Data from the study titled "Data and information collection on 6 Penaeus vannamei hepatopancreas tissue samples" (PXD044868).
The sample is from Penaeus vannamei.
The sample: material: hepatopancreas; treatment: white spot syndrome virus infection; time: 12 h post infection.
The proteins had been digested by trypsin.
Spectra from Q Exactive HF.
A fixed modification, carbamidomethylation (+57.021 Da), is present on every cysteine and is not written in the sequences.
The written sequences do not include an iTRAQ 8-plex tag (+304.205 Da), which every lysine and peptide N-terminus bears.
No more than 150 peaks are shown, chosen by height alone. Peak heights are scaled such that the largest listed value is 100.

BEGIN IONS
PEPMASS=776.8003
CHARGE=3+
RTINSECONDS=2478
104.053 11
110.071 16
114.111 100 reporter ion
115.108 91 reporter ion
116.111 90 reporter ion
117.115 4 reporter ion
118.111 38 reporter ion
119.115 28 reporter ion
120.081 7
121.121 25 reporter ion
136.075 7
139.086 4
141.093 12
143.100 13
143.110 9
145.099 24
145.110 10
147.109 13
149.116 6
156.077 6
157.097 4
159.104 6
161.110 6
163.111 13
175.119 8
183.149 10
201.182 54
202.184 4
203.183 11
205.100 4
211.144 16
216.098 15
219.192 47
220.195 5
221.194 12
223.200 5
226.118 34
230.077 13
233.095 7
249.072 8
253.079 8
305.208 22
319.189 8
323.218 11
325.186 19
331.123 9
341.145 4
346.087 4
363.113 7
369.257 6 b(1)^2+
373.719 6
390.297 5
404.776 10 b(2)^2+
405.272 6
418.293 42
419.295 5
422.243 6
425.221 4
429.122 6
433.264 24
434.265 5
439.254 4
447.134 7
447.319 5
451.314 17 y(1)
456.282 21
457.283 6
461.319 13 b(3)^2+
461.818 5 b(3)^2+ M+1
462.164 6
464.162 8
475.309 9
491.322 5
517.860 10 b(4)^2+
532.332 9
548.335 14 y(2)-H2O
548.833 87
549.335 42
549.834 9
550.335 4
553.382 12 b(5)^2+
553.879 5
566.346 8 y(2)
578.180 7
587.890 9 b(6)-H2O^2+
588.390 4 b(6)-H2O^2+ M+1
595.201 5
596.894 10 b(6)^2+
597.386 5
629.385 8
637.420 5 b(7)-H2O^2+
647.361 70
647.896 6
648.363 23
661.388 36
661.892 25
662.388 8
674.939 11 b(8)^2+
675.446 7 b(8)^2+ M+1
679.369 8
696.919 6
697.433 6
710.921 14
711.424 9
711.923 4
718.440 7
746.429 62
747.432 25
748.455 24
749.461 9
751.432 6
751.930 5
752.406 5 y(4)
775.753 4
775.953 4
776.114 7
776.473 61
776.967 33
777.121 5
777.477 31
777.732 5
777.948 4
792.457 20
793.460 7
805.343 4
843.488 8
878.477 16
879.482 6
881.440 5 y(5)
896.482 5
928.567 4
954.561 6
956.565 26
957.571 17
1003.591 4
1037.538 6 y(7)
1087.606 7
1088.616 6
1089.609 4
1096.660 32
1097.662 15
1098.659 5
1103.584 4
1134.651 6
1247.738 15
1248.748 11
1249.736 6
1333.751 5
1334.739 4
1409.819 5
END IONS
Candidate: KAILASVGVEADDK, 0.90
Monoisotopic mass: 2327.3828 Da; Error: -1.6 ppm; Explained intensity: 25%; Backbone bonds with an ion: 12 of 13; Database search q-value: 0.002; From protein: Large ribosomal subunit protein P2 (C7M84_025262, A0A3R7PC66); Protein positions: 67-80; Taxon: Penaeus vannamei; Cleavage: one end was not made by the enzyme